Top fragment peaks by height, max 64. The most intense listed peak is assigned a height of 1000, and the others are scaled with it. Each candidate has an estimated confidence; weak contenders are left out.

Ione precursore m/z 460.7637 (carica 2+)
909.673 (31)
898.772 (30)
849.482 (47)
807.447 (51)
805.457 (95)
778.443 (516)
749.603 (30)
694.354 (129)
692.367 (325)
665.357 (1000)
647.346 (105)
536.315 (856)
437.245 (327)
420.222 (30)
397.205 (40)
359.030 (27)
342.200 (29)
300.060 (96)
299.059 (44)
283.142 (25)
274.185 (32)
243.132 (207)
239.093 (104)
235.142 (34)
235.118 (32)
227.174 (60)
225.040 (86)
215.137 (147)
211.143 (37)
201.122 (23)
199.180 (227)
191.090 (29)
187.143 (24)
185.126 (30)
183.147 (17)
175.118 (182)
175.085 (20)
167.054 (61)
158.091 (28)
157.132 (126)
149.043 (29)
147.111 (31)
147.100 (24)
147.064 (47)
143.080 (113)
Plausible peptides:
  AALEVYVR (prob. 99%)
Mods: none
Chemical formula: C42H69N11O12
Precursor mass error: +0.1 ppm
Share of listed intensity explained: 68%
Backbone bonds with an ion: 7 of 7
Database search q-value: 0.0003
Protein match: Acetyl-CoA carboxylase 1 (ACACA, Q13085)
Location: 1148-1155
Taxon: Homo sapiens
Observed mass: 919.513 Da
Order not shown by the fragments: none
Labelled peaks:
* 143.080 = b2
* 157.132 = int(AL-CO)
* 158.091 = y1-NH3
* 175.118 = y1
* 185.126 = int(AL)
* 215.137 = int(LE-CO)
* 243.132 = int(LE)
* 274.185 = y2
* 342.200 = int(LEV)
* 420.222 = y3-NH3
* 437.245 = y3
* 536.315 = y4
* 647.346 = b6
* 665.357 = y5
* 778.443 = y6
* 849.482 = y7

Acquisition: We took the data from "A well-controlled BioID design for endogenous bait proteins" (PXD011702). Sampled organism(s): Homo sapiens. The study develops a BioID proximity-labelling design for endogenous p53 in which a T2A-BirA* module is knocked into the TP53 locus and a base editor converts T2A cleavage into a p53-BirA* fusion, giving isogenic control and bait populations. Endogenous-design samples are compared with forced overexpression of p53-BirA* and parental controls by label-free quantification after doxorubicin treatment, in biological triplicate. Conditions of this sample: strain: HCT116; material: cells; treatment: doxorubicin and biotin; dose: doxorubicin 1 µM; biotin 50 µM; time: 24 h; medium: McCoy's 5A with dialyzed FBS; extract: streptavidin enrichment of biotinylated proteins. Digested with trypsin. The spectra were recorded on Q Exactive. Peaks come from MaxQuant's processed lists, in which most multiply charged fragments are given as 1+.